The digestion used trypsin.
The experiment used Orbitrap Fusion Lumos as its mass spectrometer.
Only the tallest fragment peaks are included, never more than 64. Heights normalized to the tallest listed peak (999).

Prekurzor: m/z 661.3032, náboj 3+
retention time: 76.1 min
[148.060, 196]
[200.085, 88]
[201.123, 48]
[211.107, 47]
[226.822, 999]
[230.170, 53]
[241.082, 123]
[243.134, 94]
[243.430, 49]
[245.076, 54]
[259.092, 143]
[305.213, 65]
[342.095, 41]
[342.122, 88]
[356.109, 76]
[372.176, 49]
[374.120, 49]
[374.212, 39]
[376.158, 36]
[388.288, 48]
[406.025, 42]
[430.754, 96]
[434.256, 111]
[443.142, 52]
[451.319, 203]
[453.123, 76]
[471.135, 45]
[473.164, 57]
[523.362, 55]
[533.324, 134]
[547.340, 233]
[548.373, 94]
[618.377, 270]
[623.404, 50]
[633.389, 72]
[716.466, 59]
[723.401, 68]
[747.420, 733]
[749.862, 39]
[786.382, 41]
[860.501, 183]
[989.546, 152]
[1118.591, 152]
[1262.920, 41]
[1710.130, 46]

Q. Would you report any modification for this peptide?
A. Yes. To be listed: a TMTpro tag on the N-terminus.

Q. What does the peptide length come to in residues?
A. Residue count: 14.

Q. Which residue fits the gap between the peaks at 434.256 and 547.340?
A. Peak-to-peak difference 113.084; matches leucine or isoleucine (L/I), residue mass 113.084.

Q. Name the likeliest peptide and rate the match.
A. (+304.21)-ELAELEEVEEDDEE
How sure: near certain

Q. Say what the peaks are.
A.
m/z 148.060: y1 +E
m/z 434.256: b1 +(+304.21)-E
m/z 547.340: b2 +L
m/z 618.377: b3 +A
m/z 747.420: b4 +E
m/z 860.501: b5 +L
m/z 989.546: b6 +E
m/z 1118.591: b7 +E
m/z 259.092: y2-H2O
m/z 374.120: y3-H2O
m/z 243.134: int(EL)
m/z 245.076: int(ED)
m/z 372.176: int(ELE)
m/z 305.213: cleaved tag

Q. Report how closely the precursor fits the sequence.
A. Error in ppm: +0.9 (calculated m/z 661.3026).

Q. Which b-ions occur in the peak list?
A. b1, b2, b3, b4, b5, b6 and b7.

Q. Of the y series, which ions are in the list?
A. y1.

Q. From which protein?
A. Translation initiation factor IF-3 (infC, Q6MMK9), residues 165 to 178.